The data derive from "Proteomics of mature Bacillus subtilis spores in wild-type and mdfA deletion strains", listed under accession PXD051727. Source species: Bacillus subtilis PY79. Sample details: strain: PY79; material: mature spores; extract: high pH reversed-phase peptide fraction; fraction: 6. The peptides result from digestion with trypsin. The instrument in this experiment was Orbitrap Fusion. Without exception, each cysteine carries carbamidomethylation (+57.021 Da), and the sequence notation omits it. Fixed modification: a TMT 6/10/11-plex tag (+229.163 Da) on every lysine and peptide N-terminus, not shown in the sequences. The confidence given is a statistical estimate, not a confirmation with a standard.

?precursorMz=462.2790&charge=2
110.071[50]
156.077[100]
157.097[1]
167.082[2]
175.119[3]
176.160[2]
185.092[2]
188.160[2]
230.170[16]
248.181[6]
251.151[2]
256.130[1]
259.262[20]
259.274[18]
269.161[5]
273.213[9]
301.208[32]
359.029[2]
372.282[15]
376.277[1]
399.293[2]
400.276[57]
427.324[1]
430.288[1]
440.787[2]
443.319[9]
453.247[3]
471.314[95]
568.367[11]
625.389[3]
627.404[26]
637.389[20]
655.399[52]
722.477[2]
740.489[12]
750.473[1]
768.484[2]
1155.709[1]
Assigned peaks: 110.071 (immonium H); 156.077 (y1); 157.097 (int(PS-CO)); 167.082 (int(PS-H2O)); 185.092 (int(PS)); 230.170 (tag ion); 251.151 (y2-H2O); 256.130 (int(APS)); 269.161 (y2); 273.213 (a1); 301.208 (b1); 372.282 (a2); 400.276 (b2); 443.319 (a3); 453.247 (y4); 471.314 (b3); 568.367 (b4); 627.404 (a5); 637.389 (b5-H2O); 655.399 (b5); 740.489 (a6); 750.473 (b6-H2O); 768.484 (b6)
Sequence: AVAPSIH
Estimated confidence: very strong
Could also be: none in contention
Calculated mass: 922.5439 Da; Cleavages seen: 6 of 6; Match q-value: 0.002; Protein match: Stage IV sporulation protein A (spoIVA, P35149); Protein's organism: Bacillus subtilis; Specificity: one end was not made by the enzyme; Order not fixed by the main ion series: none